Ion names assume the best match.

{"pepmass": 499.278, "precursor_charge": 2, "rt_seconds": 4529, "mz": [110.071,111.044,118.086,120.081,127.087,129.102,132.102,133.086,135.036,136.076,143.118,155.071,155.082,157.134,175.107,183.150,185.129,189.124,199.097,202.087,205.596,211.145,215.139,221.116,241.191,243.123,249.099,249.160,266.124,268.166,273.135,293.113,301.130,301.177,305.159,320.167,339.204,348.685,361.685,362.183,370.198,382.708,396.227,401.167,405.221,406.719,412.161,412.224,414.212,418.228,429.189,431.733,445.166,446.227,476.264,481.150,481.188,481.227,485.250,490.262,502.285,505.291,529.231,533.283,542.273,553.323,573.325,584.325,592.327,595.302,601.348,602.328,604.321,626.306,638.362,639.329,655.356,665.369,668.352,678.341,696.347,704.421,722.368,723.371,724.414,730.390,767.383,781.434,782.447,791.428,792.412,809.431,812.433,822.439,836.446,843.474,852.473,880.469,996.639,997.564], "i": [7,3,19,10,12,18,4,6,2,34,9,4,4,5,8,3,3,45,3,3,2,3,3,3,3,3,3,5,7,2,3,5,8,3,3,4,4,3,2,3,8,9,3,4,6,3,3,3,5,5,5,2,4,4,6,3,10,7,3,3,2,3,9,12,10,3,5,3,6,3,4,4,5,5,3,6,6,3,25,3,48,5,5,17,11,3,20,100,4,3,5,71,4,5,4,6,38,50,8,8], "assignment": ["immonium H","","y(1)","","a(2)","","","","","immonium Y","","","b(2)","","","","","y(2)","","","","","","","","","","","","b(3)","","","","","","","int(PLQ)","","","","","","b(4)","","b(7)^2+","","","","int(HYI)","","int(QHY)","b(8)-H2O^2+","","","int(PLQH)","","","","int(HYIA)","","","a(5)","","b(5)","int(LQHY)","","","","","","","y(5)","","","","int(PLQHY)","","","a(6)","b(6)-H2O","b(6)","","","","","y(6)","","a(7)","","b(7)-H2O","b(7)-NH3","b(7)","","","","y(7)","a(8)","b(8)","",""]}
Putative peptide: GPLQHYIAV
Certainty: 0.99
Modified residues: none | Chemical formula: C47H72N12O12 | Share of listed intensity explained: 60% | Bonds covered: 7 of 8 | Protein match: Nicastrin (NCSTN, Q92542) | Organism: Homo sapiens | Measured neutral mass: 996.541 Da | Stretches of unproven order: G1-P2

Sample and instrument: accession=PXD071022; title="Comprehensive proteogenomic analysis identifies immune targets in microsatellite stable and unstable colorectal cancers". In terms of species, the sample is from Homo sapiens. Experimental condition: material: primary tumor tissue (large intestine); clinical group: mucinous adenocarcinoma; extract: HLA class I peptides (W6/32 immunoprecipitation). No enzymatic digestion preceded the measurement of these peptides. The instrument was Orbitrap Ascend.